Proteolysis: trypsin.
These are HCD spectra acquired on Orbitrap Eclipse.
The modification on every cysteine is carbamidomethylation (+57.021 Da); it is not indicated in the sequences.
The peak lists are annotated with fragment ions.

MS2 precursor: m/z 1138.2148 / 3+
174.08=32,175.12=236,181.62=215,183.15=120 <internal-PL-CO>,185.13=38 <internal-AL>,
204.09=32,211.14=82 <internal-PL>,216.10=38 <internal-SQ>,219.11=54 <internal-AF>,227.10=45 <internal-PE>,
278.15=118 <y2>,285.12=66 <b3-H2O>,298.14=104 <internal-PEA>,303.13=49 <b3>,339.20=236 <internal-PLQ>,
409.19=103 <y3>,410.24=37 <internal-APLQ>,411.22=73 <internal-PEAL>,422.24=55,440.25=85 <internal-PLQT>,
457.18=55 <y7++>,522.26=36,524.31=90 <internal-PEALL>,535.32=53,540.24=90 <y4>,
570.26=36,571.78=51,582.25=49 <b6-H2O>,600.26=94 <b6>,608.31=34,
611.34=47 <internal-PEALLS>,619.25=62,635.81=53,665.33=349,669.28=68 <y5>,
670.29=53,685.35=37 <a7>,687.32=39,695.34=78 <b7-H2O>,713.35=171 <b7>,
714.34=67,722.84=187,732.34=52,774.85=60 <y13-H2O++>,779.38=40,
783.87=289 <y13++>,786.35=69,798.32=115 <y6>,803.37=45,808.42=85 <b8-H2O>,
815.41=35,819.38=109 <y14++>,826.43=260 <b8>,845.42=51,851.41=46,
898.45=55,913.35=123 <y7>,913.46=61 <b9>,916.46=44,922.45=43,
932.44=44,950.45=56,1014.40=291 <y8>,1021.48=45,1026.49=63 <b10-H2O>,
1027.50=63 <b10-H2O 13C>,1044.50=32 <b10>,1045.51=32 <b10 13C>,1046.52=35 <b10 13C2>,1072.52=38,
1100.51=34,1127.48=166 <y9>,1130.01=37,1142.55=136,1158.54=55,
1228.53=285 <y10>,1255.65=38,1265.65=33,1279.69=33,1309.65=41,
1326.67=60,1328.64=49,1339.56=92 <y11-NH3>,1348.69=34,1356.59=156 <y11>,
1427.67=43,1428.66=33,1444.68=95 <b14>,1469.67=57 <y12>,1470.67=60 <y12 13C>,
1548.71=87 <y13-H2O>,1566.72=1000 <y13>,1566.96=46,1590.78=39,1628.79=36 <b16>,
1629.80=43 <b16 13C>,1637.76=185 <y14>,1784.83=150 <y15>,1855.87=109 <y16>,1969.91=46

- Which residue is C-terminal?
  K, that is, lysine.

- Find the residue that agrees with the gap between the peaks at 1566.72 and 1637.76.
  For a gap of 71.04, the match is alanine (A), with residue mass 71.04.

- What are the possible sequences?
  1. SSQPEALLSMTNNALAFAPLQTLTDEEMMMK | near certain

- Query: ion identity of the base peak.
  m/z 1566.72 is y13: the last 13 residues (PLQTLTDEEMMMK), charge 1+.

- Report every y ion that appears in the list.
  y2, y3, y4, y5, y6, y7, y8, y9, y10, y11, y12, y13, y14, y15 and y16.

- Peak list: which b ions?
  b3, b6, b7, b8, b9, b10, b14 and b16.